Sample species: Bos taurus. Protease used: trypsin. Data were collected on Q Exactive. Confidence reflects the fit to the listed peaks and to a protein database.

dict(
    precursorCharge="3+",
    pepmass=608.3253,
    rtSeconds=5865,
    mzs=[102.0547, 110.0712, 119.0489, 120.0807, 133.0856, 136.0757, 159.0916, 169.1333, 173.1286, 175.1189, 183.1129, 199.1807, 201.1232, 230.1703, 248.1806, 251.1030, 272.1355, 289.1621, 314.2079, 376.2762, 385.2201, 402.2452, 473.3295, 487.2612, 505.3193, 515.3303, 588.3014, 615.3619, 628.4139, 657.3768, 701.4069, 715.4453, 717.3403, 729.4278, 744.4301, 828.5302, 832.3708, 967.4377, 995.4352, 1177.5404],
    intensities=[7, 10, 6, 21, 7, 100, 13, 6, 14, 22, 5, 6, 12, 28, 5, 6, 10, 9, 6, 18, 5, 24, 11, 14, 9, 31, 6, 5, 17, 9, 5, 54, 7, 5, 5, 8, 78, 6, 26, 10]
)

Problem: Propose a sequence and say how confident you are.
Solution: (tmt)-PC(cam)TEDYLSLILNR (prob. 99%)

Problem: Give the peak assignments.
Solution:
ion	m/z
imm(Y)	136.0757
b5+	832.3708
y6+	715.4453
y4+	515.3303
whole tag	230.1703
b6+	995.4352
y3+	402.2452
y1+	175.1189
y5+	628.4139
internal LS-CO	173.1286
internal LS	201.1232
y2-NH3+	272.1355
b8-H2O+	1177.5404
y2+	289.1621
y7+	828.5302
imm(E)	102.0547
b4+	717.3403
internal LSL	314.2079
b3+	588.3014
a6+	967.4377
y3-NH3+	385.2201
internal LS-H2O	183.1129

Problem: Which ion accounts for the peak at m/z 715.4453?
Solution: m/z 715.4453: y6+, the last 6 residues (SLILNR), charge 1+.

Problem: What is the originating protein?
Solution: Albumin (ALB, P02769), residues 470 to 482.

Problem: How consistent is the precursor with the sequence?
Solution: The calculated m/z is 608.3239, so the error is +2.4 ppm.